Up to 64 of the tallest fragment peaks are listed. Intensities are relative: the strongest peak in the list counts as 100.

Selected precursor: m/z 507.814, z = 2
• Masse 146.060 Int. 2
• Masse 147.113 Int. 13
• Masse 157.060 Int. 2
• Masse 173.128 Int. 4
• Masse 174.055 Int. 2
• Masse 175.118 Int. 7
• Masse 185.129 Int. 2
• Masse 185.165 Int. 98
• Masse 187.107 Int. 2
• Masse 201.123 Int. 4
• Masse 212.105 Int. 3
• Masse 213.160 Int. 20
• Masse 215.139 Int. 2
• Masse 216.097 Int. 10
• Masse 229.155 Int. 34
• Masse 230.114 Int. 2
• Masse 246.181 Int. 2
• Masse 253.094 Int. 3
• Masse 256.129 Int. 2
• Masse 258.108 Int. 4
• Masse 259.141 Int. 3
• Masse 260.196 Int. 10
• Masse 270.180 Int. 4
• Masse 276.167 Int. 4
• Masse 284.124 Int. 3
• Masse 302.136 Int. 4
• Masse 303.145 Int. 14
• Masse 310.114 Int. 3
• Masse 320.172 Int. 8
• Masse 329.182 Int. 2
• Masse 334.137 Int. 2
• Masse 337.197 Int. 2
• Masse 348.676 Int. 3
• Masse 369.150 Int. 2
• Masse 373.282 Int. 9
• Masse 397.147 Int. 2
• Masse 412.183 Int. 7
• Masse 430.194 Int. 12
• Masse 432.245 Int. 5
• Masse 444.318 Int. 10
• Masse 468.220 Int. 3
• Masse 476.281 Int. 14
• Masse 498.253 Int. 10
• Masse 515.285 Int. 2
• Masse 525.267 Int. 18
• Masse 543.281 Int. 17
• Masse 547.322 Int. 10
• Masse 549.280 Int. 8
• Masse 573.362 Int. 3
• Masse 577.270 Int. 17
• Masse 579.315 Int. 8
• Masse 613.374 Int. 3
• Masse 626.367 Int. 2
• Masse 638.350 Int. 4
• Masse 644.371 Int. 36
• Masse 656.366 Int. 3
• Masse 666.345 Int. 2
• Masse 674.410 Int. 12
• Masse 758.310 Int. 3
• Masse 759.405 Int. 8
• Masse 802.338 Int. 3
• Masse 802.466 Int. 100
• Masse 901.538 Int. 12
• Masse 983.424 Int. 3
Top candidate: LVGATEALLK (prob. 99%)
Modifications: none | Calculated mass: 1013.6121 Da | Intensity explained: 49% | Stretches of unproven order: none
Annotation: y1 147.11, y2 260.20, y3 373.28, y4 444.32, y5 573.36, y6 674.41, y8 802.47, y9 901.54, b2 213.16, b3 270.18, a2 185.17, internal AL 185.13, internal GAT-H2O 212.11, internal GAT 230.11, internal ATE-H2O 284.12, internal ATE 302.14, internal VGAT 329.18

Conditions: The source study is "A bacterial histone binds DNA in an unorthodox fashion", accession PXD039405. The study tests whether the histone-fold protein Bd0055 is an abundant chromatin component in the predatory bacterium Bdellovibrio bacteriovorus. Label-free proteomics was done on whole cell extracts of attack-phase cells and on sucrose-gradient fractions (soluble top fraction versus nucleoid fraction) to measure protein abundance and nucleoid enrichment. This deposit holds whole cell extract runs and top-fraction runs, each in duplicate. Proteolysis was carried out with trypsin. Fragmentation by HCD.